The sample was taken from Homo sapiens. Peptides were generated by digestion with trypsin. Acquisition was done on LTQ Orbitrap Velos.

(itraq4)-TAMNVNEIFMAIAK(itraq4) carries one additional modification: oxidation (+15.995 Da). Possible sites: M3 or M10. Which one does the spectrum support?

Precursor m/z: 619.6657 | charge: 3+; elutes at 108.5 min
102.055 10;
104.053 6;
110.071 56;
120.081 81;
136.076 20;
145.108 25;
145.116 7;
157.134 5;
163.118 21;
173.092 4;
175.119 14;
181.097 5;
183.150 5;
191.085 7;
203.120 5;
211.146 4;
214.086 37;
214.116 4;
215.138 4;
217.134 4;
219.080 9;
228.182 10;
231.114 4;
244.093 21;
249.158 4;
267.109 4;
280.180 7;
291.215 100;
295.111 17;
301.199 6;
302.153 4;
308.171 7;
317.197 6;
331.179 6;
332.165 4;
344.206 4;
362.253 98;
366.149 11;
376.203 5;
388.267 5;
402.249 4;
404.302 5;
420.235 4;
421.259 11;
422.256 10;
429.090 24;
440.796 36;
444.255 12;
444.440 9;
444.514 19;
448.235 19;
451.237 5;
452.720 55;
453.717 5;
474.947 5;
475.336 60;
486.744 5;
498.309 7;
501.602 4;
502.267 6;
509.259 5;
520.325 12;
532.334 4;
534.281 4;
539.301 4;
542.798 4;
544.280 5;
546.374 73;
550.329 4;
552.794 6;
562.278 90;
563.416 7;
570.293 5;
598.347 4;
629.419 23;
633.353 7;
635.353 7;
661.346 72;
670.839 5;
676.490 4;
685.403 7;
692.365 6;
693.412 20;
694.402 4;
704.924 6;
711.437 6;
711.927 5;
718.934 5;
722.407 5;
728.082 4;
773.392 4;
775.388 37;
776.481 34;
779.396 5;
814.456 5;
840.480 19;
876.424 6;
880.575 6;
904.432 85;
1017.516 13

Compatible with b4 at 562.278, b5 at 661.346 and b7 at 904.432: M10. Not compatible: M3. M10 is the site: (itraq4)-TAMNVNEIFM(ox)AIAK(itraq4).

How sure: 0.99
What each peak is: 291.215 y1 | 362.253 y2 | 562.278 b4 | 904.432 b7 | 120.081 immonium F | 546.374 y4 | 661.346 b5 | 475.336 y3 | 775.388 b6 | 776.481 y6-CH4SO | 145.108 intact tag | 244.093 int(NE) | 693.412 y5 | 448.235 b3 | 840.480 y6 | 295.111 int(FM(ox)) | 1017.516 b8 | 366.149 int(FM(ox)A) | 102.055 immonium E | 219.080 int(M(ox)A) | 633.353 a5 | 191.085 int(M(ox)A-CO) | 317.197 b2 | 104.053 immonium M | 534.281 a4 | 332.165 int(M(ox)AI)